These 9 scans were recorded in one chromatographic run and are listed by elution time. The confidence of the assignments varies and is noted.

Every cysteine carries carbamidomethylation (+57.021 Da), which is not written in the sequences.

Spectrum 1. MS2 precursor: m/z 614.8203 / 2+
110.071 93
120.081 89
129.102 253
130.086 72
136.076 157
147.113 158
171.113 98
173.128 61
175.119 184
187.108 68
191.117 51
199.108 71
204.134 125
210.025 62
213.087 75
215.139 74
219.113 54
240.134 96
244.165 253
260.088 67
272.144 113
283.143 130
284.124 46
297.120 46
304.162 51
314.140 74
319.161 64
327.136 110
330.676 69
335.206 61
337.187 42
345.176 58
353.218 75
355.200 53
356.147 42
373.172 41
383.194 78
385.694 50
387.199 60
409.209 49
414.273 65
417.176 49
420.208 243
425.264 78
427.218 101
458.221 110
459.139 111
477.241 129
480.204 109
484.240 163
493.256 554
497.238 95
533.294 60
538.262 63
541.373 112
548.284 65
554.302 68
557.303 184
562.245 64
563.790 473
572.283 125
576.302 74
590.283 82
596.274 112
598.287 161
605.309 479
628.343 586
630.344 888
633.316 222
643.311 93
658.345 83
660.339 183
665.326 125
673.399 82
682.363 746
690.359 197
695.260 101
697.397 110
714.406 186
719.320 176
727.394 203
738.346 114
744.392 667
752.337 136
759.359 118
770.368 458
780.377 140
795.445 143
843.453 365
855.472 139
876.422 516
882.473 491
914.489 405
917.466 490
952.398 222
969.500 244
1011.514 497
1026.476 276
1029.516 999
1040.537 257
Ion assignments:
y1 +K 147.11
y5 548.28
y7 +AA 690.36
y9 +GE 876.42
b2 +[Gln->pyro-Glu]-QK 240.13
b3 +L 353.22
y1-H2O 129.10
y1-NH3 130.09
b3-H2O 335.21
Assignment: [Gln->pyro-Glu]-QKLGEAAACAVK - 0.60 or another sequence or form - 0.40
Precursor neutral mass: 1227.626 Da

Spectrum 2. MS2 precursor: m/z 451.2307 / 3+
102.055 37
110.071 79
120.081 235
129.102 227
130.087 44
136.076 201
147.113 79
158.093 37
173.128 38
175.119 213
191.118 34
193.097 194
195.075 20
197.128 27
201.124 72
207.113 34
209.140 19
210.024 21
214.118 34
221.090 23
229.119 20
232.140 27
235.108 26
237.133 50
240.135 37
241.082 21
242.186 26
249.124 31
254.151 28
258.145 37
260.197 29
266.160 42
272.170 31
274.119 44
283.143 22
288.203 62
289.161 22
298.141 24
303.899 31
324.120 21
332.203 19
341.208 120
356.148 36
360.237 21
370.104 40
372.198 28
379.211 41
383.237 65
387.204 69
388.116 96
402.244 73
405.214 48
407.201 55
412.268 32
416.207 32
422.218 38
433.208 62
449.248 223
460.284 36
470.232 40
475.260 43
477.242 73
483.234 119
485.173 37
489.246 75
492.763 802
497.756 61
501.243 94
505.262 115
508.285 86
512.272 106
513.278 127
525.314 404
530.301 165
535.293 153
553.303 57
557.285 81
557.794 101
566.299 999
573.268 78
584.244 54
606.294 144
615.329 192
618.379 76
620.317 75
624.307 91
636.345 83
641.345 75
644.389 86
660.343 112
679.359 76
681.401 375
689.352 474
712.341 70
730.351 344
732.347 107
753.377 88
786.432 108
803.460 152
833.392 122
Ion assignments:
y1 +R 175.12
y2 +G 232.14
y5 +PPV 525.31
y6++ +R 341.21
y8++ +SE 449.25
y9++ +S 492.76
y10++ +F 566.30
b2 +GY 221.09
y1-NH3 158.09
y5-NH3 508.29
y10-H2O++ 557.29
a2 193.10
int(PVG) 254.15
int(SERP) 470.23
Imm-E 102.06
Imm-F 120.08
Imm-Y 136.08
Assignment: GYFSSERPPVGR - 0.95
Modified residues: none
Formula: C60H90N18O18
Calculated monoisotopic mass: 1350.6680 Da
Precursor error: +1.6 ppm
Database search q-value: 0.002
Protein: Protein arginine methyltransferase NDUFAF7 (PPAR00522_LOCUS4980, A0A7S0Y9Z6)
Precursor neutral mass: 1350.670 Da
Stretches of unproven order: G1-Y2, S5-E6, P8-V10

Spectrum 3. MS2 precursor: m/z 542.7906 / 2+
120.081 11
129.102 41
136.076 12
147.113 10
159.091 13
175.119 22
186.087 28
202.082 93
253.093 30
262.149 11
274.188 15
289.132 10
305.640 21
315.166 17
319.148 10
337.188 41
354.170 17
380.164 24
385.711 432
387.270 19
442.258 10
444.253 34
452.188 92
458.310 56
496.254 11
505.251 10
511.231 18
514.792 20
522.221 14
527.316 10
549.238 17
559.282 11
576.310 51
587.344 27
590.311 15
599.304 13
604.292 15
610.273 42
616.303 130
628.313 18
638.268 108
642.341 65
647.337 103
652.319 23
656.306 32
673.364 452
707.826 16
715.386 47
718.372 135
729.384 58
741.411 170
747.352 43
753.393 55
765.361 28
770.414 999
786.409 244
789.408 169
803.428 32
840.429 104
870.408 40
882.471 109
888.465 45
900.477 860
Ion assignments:
y1 +R 175.12
y4 +TAP 444.25
y5 +D 559.28
y6 +G 616.30
y7 +L 729.38
y8 +G 786.41
b2 +GQ 186.09
y9-NH3 882.47
Assignment: GQLGLGDTAPR - 0.90
Modified residues: none
Formula: C45H77N15O16
Calculated monoisotopic mass: 1083.5673 Da
Precursor error: -0.6 ppm
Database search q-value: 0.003
Protein: Uncharacterized protein (PPAR00522_LOCUS21789, A0A7S0YX36)
Precursor neutral mass: 1083.567 Da
Stretches of unproven order: G1-Q2, T8-P10

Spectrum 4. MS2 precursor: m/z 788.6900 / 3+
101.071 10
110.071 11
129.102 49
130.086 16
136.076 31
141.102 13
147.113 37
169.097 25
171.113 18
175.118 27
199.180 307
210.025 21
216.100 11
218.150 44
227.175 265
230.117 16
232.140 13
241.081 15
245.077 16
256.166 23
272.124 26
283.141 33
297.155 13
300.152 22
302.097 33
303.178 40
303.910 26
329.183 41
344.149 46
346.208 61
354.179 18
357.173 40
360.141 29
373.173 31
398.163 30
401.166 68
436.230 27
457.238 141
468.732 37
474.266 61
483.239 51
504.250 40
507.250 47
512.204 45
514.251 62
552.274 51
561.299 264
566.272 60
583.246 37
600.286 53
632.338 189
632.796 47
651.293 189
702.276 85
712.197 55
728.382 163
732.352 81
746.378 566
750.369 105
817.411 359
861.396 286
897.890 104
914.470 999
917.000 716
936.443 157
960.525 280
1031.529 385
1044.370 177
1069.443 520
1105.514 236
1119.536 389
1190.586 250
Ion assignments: -
Assignment: not identified
Precursor neutral mass: 2363.048 Da

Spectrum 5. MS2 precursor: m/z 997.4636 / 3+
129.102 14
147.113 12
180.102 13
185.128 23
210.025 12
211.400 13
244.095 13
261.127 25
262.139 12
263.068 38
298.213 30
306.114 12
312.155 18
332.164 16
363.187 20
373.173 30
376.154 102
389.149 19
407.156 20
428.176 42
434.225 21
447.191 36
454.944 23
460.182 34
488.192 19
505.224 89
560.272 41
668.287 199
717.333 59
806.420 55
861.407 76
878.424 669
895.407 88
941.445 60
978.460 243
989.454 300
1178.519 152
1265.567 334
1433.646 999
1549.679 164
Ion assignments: -
Assignment: not identified
Precursor neutral mass: 2989.369 Da

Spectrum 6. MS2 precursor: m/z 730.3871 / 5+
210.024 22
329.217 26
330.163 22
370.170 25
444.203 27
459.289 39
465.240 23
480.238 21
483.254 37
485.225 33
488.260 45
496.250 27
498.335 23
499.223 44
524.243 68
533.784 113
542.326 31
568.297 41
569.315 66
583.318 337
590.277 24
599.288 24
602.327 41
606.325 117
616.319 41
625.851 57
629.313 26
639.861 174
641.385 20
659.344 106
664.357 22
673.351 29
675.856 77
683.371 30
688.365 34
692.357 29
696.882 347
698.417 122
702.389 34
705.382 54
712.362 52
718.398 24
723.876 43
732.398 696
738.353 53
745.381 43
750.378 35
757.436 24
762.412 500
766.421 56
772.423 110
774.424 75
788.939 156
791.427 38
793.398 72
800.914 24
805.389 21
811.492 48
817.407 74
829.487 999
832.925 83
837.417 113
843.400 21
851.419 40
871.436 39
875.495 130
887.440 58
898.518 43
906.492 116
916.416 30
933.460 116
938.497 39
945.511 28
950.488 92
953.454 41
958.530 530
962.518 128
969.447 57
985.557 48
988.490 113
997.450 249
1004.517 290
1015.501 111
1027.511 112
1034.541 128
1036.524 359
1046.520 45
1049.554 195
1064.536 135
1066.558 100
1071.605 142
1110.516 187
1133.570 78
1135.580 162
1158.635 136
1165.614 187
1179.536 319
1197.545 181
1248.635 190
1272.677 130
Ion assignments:
y4 459.29
y5 +M[Oxidation] 606.33
y6 +V 705.38
y7 +G 762.41
y8 +I 875.50
y9 +S 962.52
y19++ 1036.52
b3 +SKI 329.22
b7 791.43
b8 +F 938.50
b9 +Q 1066.56
b9++ 533.78
b10 +V 1165.61
b10++ 583.32
b11++ +I 639.86
b12++ +N 696.88
b13++ +A 732.40
b14++ +L 788.94
y5-CH4SO 542.33
y6-NH3 688.37
y7-CH4SO 698.42
y7-NH3 745.38
y9-NH3 945.51
y19-CH4SO++ 1004.52
y19-H2O++ 1027.51
b13-NH3++ 723.88
int(PTSTH) 524.24
int(PEHVFQ) 738.35
Assignment: SKIPEHVFQVINALPTSTHPM[Oxidation]TQLSIGVM[Oxidation]ALQK - 0.90
Modified residues: oxidation on M21 and oxidation on M29
Formula: C162H267N43O48S2
Calculated monoisotopic mass: 3646.9215 Da
Precursor error: -6.1 ppm
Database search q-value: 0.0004
Protein: Citrate synthase (PPAR00522_LOCUS15355, A0A6U0X887)
Precursor neutral mass: 3646.899 Da
Stretches of unproven order: S1-I3, P4-V7, P15-L24, A30-K33
Probable second peptide in the scan: SVNSLEPSFPILR/2 at m/z 729.89, with y4 498.34, y7 829.49, y8 958.53, y9 1071.61

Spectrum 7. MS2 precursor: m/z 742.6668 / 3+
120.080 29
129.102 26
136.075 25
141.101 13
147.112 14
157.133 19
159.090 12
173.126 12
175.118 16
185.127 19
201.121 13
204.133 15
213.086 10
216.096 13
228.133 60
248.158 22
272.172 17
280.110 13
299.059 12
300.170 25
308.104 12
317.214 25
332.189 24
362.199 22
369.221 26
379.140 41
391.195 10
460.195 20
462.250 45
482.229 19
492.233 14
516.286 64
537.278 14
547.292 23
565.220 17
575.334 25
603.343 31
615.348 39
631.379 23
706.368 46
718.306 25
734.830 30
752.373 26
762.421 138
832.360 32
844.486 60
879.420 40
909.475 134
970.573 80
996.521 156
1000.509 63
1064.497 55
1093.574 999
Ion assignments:
y1 +K 147.11
y2 +T 248.16
y4 +DV 462.25
y5 +I 575.33
y6 +M 706.37
y9 +PNM[Oxidation] 1064.50
b2 +IW 300.17
b3 +C 460.20
y1-H2O 129.10
a2 272.17
Imm-F 120.08
Imm-W 159.09
Assignment: IWCFAPDTNGPNM[Oxidation]MIDVTK - 0.85 or another sequence or form - 0.15
Modified residues: oxidation on M13
Formula: C97H148N24O30S3
Calculated monoisotopic mass: 2224.9955 Da
Precursor error: -7.6 ppm
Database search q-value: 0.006
Protein: Elongation factor Tu, chloroplastic (PPAR00522_LOCUS3207, A0A6U0UDS7)
Precursor neutral mass: 2224.979 Da
Stretches of unproven order: I1-W2, F4-G10, P11-M13, D16-V17

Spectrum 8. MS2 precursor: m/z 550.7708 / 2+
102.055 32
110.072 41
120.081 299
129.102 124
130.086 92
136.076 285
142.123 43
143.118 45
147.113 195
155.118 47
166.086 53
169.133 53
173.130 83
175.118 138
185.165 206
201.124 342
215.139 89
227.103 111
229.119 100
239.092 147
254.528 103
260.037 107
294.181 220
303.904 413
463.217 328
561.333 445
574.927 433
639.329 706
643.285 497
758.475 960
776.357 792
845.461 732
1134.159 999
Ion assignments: -
Assignment: unidentified
Precursor neutral mass: 1099.527 Da

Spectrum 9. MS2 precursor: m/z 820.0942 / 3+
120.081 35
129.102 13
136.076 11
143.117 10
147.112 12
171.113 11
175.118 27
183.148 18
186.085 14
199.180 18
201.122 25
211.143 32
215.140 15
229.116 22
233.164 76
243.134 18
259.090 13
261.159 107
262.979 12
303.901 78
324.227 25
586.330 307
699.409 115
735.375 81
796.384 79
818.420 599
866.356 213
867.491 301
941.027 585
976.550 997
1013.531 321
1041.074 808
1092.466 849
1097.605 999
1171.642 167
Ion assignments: -
Assignment: no peptide assigned
Precursor neutral mass: 2457.261 Da

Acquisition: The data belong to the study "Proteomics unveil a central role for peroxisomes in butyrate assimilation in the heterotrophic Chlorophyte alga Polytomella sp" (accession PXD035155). This sample is of Polytomella sp. SAG 198.80 origin. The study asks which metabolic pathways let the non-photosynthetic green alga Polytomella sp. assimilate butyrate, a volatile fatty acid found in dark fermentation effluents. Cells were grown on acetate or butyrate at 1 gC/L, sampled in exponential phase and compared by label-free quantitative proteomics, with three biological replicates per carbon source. The sample: strain: SAG 198.80; material: cells; medium: HAP medium with acetate (1 gC/L); time: exponential growth phase. Proteolysis was carried out with trypsin. Analysis was carried out on Q Exactive HF.